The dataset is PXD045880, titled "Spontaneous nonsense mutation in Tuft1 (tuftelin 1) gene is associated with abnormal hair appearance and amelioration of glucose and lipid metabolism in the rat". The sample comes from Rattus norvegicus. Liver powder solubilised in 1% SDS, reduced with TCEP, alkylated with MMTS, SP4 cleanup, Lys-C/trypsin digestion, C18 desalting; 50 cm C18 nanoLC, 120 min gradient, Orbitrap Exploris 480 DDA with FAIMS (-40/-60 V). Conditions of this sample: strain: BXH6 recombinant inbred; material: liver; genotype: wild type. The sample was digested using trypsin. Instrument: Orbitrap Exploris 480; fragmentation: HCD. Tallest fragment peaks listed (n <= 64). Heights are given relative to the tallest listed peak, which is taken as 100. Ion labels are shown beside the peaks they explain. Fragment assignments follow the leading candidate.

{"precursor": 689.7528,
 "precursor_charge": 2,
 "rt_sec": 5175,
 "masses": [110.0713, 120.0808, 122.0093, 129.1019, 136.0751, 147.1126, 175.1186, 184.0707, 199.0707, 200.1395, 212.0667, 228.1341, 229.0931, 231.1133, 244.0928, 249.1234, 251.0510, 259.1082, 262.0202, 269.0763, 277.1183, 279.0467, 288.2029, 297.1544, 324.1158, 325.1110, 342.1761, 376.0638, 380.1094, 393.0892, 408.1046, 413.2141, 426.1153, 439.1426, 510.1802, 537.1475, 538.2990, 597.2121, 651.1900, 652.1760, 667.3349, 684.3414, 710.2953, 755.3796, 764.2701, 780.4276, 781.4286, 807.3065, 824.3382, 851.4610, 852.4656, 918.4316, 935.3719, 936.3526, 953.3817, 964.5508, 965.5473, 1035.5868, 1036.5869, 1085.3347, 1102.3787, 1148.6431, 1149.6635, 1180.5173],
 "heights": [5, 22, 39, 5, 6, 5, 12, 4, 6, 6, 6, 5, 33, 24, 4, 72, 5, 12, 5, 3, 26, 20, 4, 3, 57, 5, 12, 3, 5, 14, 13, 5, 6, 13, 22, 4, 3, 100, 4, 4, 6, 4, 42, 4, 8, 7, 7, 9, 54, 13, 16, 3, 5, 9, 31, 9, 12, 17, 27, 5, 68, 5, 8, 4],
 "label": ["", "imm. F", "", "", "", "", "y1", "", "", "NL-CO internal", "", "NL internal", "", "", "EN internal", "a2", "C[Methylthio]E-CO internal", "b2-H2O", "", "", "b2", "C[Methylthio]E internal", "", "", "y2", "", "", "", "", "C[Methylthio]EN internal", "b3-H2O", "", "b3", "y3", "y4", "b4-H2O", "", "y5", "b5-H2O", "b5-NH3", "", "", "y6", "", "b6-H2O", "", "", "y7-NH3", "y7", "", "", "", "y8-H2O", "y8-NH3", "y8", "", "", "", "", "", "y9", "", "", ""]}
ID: EFC[Methylthio]ENLSADC[Methylthio]R
Chance of being right: 99%
Close rivals: n/a
Formula: C53H83N15O20S4 | Calculated mass: 1377.4822 Da | Error: +6.4 ppm | Share of listed intensity explained: 66% | Protein match: Protein phosphatase 2 scaffold subunit A alpha (Ppp2r1a, A0ABK0M661) | Organism: Rattus norvegicus | Measured neutral mass: 1377.491 Da
Probably mixed in: NNIALALEVTYR (2+, m/z 688.88): b2 229.0931, b3 342.1761, b4 413.2141, y4 538.2990, y6 780.4276, y7 851.4610, y8 964.5508, y9 1035.5868